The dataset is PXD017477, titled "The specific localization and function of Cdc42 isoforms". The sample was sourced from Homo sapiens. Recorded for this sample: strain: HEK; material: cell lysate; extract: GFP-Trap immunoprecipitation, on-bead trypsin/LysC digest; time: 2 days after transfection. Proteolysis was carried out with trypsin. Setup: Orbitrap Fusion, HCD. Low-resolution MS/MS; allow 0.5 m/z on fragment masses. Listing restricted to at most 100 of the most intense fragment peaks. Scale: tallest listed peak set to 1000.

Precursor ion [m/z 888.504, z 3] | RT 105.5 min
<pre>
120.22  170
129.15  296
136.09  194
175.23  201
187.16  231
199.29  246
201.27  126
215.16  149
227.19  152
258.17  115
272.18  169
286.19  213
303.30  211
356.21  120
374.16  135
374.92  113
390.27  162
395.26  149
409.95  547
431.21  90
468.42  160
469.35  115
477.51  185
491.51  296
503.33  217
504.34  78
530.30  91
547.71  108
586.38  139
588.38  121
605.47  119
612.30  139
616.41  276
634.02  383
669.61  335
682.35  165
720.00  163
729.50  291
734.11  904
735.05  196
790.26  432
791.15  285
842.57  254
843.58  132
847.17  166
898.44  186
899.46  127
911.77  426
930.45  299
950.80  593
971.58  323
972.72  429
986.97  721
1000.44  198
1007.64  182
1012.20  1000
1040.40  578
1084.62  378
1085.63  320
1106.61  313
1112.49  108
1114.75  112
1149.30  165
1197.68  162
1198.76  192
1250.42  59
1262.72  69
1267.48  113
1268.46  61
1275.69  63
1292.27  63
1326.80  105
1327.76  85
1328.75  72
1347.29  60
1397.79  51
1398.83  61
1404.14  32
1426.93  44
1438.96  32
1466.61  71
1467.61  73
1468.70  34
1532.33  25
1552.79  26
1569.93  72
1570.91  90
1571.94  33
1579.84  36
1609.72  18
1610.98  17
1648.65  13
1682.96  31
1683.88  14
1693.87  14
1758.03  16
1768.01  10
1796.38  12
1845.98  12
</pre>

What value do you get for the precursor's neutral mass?
2662.490 Da, obtained as 3 × (m/z − 1.00728).

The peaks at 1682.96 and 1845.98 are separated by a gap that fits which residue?
The step is 163.02; tyrosine (Y) has residue mass 163.06 and matches it.

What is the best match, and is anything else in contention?
  RTPLHAAAYLGDAEIIELLILSGAR [very high]

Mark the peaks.
129.15 a1, 136.09 Y immonium, 175.23 y1, 258.17 b2, 286.19 y3-NH3, 303.30 y3 or b5^2+, 374.16 b7^2+, 390.27 y4, 409.95 b8^2+, 468.42 b4, 491.51 b9^2+, 503.33 y5, 504.34 y5 M+1, 588.38 b5-NH3, 605.47 b5, 616.41 y6, 634.02 b12^2+, 669.61 b13^2+, 729.50 y7, 734.11 b14^2+, 790.26 b15^2+, 842.57 y8, 843.58 y8 M+1, 847.17 b16^2+, 911.77 b17^2+, 971.58 y9, 1084.62 y10, 1085.63 y10 M+1, 1197.68 y11, 1326.80 y12, 1327.76 y12 M+1, 1397.79 y13, 1466.61 b14, 1467.61 b14 M+1, 1552.79 y15-NH3, 1569.93 y15, 1579.84 b15, 1682.96 y16, 1683.88 y16 M+1, 1845.98 y17

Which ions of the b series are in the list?
b2, b4, b5, b7, b8, b9, b12, b13, b14, b15, b16 and b17.

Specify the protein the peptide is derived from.
Serine/threonine-protein phosphatase 6 regulatory ankyrin repeat subunit A (ANKRD28, O15084), residues 42 to 66.